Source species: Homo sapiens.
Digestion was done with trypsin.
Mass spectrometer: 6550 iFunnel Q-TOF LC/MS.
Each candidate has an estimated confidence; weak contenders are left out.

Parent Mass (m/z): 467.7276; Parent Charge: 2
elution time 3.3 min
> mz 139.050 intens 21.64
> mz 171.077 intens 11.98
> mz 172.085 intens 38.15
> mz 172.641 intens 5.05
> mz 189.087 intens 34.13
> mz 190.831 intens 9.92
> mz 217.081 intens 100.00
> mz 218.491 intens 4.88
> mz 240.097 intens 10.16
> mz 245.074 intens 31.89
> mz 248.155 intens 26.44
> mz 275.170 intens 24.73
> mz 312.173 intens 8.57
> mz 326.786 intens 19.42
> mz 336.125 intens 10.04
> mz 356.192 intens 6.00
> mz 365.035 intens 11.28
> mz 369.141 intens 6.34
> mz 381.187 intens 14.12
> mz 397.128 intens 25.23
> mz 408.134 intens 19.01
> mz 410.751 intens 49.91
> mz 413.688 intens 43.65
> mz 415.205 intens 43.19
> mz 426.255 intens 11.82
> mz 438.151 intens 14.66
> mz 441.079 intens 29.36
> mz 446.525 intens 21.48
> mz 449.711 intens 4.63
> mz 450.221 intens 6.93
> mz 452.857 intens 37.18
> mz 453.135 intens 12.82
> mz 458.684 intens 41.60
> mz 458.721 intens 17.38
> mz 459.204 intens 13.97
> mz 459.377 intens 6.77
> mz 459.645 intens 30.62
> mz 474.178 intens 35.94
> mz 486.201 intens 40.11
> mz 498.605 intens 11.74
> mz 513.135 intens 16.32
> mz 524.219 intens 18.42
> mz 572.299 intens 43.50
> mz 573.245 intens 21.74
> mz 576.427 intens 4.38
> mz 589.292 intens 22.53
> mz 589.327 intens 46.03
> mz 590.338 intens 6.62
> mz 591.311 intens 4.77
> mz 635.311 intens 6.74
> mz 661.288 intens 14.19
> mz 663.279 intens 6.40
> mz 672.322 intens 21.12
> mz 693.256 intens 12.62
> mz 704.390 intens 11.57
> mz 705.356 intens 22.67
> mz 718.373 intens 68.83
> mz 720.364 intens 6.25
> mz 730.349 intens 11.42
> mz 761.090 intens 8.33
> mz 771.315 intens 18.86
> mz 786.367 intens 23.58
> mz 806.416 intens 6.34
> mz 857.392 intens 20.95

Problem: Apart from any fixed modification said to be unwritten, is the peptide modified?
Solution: No, there is none to report.

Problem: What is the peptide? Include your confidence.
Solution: SEEQVSGAK
Chance of being right: 0.99

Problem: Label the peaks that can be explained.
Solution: 275.170 (y3); 589.327 (y6); 718.373 (y7); 217.081 (b2); 474.178 (b4); 573.245 (b5); 572.299 (y6-NH3); 415.205 (y8-H2O²⁺); 771.315 (b8-NH3); 189.087 (a2); 458.721 (precursor-H2O²⁺); 459.204 (precursor-NH3²⁺)